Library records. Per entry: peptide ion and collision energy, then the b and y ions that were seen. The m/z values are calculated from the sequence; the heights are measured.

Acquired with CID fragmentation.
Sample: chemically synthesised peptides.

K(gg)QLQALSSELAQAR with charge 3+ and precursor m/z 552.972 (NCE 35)
- 175.119(4) = y1
- 242.648(2) = b3^2
- 246.156(12) = y2
- 279.672(2) = y5^2
- 342.195(2) = b5^2
- 344.193(1) = y6^2
- 371.204(2) = b2
- 374.215(34) = y3
- 387.709(6) = y7^2
- 398.737(12) = b6^2
- 431.225(7) = y8^2
- 442.253(13) = b7^2
- 445.252(72) = y4
- 484.288(8) = b3
- 485.769(9) = b8^2
- 487.767(4) = y9^2
- 523.285(4) = y10^2
- 558.336(25) = y5
- 587.315(5) = y11^2
- 606.833(100) = b10^2
- 612.346(3) = b4
- 642.351(45) = b11^2
- 643.857(6) = y12^2
- 683.383(9) = b5
- 687.378(11) = y6
- 706.381(19) = b12^2
- 707.886(3) = y13^2
- 741.899(27) = b13^2
- 774.410(9) = y7
- 796.468(10) = b6
- 861.442(11) = y8
- 883.500(6) = b7
- 970.532(1) = b8
- 1099.574(2) = b9

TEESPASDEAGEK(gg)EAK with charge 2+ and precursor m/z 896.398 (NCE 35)
- 347.193(9) = y3
- 360.140(10) = b3
- 447.172(18) = b4
- 544.225(3) = b5
- 589.330(56) = y4
- 615.262(8) = b6
- 624.789(2) = y11^2
- 673.315(99) = y12^2
- 702.294(6) = b7
- 716.831(61) = y13^2
- 718.373(9) = y5
- 775.394(71) = y6
- 781.352(32) = y14^2
- 787.826(2) = b14^2
- 817.321(12) = b8
- 823.345(12) = b15^2
- 846.432(53) = y7
- 946.364(14) = b9
- 975.474(46) = y8
- 1017.401(7) = b10
- 1074.422(3) = b11
- 1090.501(30) = y9
- 1177.533(43) = y10
- 1203.465(19) = b12
- 1248.570(13) = y11
- 1345.623(100) = y12
- 1432.655(19) = y13
- 1445.603(11) = b13
- 1561.698(4) = y14
- 1574.645(10) = b14
- 1645.682(14) = b15

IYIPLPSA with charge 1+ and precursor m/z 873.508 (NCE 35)
- 274.140(29) = y3
- 277.155(2) = b2
- 390.239(3) = b3
- 484.277(100) = y5
- 487.292(15) = b4
- 597.361(6) = y6
- 600.376(43) = b5
- 697.428(2) = b6
- 784.460(3) = b7

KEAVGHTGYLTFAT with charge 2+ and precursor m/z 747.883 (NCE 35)
- 428.250(2) = b4
- 528.777(2) = b10^2
- 534.261(1) = y10^2
- 552.303(1) = y5
- 579.301(5) = b11^2
- 583.796(1) = y11^2
- 622.331(6) = b6
- 652.835(18) = b12^2
- 683.836(1) = y13^2
- 688.354(100) = b13^2
- 715.366(3) = y6
- 723.378(3) = b7
- 780.400(1) = b8
- 873.435(2) = y8
- 943.463(5) = b9
- 1010.494(1) = y9
- 1056.547(9) = b10
- 1067.516(4) = y10
- 1157.595(7) = b11
- 1166.584(1) = y11
- 1237.621(1) = y12
- 1304.663(1) = b12
- 1366.664(1) = y13

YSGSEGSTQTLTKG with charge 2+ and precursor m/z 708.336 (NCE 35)
- 204.134(6) = y2
- 251.103(11) = b2
- 305.182(34) = y3
- 308.124(2) = b3
- 395.156(7) = b4
- 418.266(24) = y4
- 446.740(3) = y9^2
- 511.262(9) = y10^2
- 519.314(51) = y5
- 524.199(16) = b5
- 554.778(8) = y11^2
- 581.220(5) = b6
- 583.288(20) = y12^2
- 626.804(23) = y13^2
- 647.372(26) = y6
- 668.252(9) = b7
- 670.820(25) = b13^2
- 748.420(28) = y7
- 769.300(7) = b8
- 835.452(31) = y8
- 892.473(100) = y9
- 897.358(18) = b9
- 998.406(12) = b10
- 1021.516(32) = y10
- 1108.548(14) = y11
- 1111.490(28) = b11
- 1165.570(47) = y12
- 1212.538(36) = b12
- 1252.602(6) = y13

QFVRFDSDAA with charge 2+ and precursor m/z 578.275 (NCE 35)
- 276.134(7) = b2
- 339.690(2) = b5^2
- 363.151(5) = y4
- 375.203(4) = b3
- 397.203(2) = b6^2
- 440.712(2) = y8^2
- 478.178(8) = y5
- 498.233(22) = b8^2
- 514.246(15) = y9^2
- 531.304(4) = b4
- 533.751(100) = b9^2
- 625.246(5) = y6
- 678.372(3) = b5
- 781.348(13) = y7
- 793.399(8) = b6
- 880.431(19) = b7
- 995.458(10) = b8
- 1066.495(1) = b9

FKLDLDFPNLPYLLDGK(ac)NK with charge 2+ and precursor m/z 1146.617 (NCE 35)
- 389.255(3) = b3
- 488.283(25) = y4
- 504.282(7) = b4
- 602.324(3) = b10^2
- 603.310(11) = y5
- 617.366(7) = b5
- 716.394(10) = y6
- 732.393(30) = b6
- 780.925(1) = y13^2
- 829.478(12) = y7
- 845.466(1) = b14^2
- 879.461(36) = b7
- 976.514(3) = b8
- 992.541(4) = y8
- 1009.036(2) = y17^2
- 1016.543(2) = b17^2
- 1073.083(8) = y18^2
- 1073.565(13) = b18^2
- 1089.594(73) = y9
- 1090.557(49) = b9
- 1202.678(10) = y10
- 1203.641(42) = b10
- 1300.694(3) = b11
- 1316.721(8) = y11
- 1413.774(100) = y12
- 1463.757(6) = b12
- 1560.842(52) = y13
- 1576.841(6) = b13
- 1675.869(13) = y14
- 1689.925(7) = b14
- 1788.953(8) = y15
- 1804.952(15) = b15
- 1903.980(4) = y16